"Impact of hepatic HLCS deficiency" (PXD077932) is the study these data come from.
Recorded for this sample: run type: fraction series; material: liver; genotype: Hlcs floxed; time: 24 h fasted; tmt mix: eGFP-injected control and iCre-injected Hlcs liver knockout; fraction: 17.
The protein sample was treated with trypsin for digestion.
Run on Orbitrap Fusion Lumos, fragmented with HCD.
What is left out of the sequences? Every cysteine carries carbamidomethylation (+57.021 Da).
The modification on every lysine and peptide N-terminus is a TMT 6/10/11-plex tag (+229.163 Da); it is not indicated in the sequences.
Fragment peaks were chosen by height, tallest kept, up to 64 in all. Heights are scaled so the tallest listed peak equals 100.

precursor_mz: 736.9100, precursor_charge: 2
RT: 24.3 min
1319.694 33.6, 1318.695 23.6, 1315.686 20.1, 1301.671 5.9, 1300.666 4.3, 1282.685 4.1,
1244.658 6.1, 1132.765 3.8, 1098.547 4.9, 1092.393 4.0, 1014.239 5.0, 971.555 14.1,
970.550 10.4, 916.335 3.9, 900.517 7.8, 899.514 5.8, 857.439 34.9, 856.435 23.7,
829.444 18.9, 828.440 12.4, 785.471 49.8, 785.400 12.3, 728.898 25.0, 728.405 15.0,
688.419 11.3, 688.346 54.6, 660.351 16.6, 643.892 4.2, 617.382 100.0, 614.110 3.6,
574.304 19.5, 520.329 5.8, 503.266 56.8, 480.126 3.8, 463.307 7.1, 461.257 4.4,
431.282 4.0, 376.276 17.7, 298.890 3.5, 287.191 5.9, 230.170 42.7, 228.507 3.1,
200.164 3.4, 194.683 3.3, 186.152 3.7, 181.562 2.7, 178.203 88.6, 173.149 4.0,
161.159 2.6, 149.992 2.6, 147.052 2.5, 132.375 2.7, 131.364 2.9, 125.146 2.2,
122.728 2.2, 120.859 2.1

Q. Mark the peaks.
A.
| m/z | ion |
|---|---|
| 376.276 | y1+ |
| 463.307 | y2+ |
| 520.329 | y3+ |
| 617.382 | y4+ |
| 688.419 | y5+ |
| 785.471 | y6+ |
| 899.514 | y7+ |
| 970.550 | y8+ |
| 287.191 | b1+ |
| 503.266 | b3+ |
| 574.304 | b4+ |
| 688.346 | b5+ |
| 785.400 | b6+ |
| 856.435 | b7+ |
| 660.351 | a5+ |
| 828.440 | a7+ |
| 230.170 | whole tag |

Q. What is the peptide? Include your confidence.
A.
1. GTDANPAPGSK (firm)

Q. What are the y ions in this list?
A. y1, y2, y3, y4, y5, y6, y7 and y8.